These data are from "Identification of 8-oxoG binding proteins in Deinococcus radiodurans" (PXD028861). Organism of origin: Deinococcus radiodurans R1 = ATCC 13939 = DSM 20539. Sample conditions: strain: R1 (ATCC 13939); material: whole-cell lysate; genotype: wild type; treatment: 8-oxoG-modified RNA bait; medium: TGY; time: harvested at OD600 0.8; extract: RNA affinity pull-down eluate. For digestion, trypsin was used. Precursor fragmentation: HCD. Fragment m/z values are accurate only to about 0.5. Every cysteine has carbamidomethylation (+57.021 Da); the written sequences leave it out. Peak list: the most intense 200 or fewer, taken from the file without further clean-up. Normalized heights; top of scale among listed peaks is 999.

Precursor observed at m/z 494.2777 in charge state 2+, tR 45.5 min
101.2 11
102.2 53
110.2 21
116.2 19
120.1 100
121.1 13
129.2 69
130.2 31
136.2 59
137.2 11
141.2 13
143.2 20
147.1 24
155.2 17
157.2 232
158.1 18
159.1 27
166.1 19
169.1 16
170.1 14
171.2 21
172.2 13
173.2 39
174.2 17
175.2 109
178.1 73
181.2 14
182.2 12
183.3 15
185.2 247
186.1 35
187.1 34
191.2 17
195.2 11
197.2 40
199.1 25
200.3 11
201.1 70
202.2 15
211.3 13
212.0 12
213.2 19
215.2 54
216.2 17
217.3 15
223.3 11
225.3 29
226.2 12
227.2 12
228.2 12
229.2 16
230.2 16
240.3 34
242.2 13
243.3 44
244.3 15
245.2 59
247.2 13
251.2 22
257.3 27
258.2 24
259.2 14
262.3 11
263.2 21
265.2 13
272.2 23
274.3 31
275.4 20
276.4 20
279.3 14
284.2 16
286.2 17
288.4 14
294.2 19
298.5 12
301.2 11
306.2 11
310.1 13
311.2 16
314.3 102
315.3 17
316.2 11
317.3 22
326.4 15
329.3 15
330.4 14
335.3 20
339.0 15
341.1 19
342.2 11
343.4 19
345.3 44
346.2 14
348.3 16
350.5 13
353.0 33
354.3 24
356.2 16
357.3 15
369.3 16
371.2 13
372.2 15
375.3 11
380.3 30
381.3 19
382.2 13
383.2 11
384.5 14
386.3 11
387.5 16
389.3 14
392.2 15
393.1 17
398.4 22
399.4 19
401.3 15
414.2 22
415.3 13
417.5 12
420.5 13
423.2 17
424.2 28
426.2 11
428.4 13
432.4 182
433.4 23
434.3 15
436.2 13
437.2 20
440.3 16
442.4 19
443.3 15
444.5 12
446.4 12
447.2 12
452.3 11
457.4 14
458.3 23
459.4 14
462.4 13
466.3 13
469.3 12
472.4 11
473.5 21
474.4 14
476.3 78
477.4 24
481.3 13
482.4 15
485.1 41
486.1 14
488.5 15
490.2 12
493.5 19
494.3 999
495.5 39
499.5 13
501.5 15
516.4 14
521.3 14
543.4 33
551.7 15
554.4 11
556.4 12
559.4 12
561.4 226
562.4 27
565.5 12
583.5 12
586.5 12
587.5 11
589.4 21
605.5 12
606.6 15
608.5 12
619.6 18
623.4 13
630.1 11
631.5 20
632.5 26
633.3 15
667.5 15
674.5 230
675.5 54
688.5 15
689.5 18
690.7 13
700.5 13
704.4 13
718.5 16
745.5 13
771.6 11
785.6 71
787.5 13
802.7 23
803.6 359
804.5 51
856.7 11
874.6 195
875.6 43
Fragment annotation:
  157.2 a2
  175.2 y1
  185.2 b2
  274.3 y2
  314.3 b3
  345.3 y3
  432.4 y4
  433.4 y4 isotope
  543.4 y5-18
  556.4 b5
  561.4 y5
  562.4 y5 isotope
  674.5 y6
  675.5 y6 isotope
  803.6 y7
  804.5 y7 isotope
  874.6 y8
  875.6 y8 isotope
Assignment: LAELESAVR - near certain, 99%
Intensity explained: 32%
Backbone bonds with an ion: 8 of 8
Protein match: SNF2/Rad54 helicase-related protein (DR_1258, Q9RUX2)